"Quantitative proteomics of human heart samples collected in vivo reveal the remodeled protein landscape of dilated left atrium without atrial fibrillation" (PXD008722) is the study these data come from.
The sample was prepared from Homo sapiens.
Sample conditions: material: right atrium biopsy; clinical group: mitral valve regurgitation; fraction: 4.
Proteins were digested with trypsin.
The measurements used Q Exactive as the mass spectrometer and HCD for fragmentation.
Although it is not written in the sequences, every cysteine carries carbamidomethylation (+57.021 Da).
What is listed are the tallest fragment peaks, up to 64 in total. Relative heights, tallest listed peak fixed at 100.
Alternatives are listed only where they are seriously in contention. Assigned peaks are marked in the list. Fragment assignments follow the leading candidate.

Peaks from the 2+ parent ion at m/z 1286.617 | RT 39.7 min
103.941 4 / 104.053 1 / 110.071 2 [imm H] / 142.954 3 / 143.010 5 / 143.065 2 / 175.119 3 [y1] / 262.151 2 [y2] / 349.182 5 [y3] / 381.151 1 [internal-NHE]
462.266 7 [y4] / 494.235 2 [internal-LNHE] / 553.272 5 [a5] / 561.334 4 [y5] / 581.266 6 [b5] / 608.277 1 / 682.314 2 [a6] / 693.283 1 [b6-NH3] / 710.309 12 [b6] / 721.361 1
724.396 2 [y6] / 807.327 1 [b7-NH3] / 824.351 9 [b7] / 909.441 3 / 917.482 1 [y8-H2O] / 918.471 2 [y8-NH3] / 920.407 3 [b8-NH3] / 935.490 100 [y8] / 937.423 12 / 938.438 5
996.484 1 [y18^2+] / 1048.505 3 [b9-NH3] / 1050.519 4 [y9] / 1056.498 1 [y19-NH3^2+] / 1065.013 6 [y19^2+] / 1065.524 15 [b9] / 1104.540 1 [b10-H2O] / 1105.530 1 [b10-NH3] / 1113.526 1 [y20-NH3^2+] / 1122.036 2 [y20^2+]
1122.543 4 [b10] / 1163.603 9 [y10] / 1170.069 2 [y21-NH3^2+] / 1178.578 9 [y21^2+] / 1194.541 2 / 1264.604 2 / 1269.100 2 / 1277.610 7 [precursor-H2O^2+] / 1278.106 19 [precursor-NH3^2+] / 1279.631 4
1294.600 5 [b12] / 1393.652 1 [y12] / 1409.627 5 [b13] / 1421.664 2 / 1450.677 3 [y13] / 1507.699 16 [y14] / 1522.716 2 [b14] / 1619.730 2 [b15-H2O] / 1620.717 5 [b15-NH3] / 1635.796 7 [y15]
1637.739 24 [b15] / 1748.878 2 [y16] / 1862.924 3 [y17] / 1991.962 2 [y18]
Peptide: TDLNHENLKGGDDLDPNYVLSSR
Reliability: 99%
Formula: C108H170N32O41 | Intensity explained: 87% | Bonds covered: 20 of 22 | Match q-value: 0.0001 | Measured neutral mass: 2571.219 Da | Order taken from the database: T1-D2, P16-N17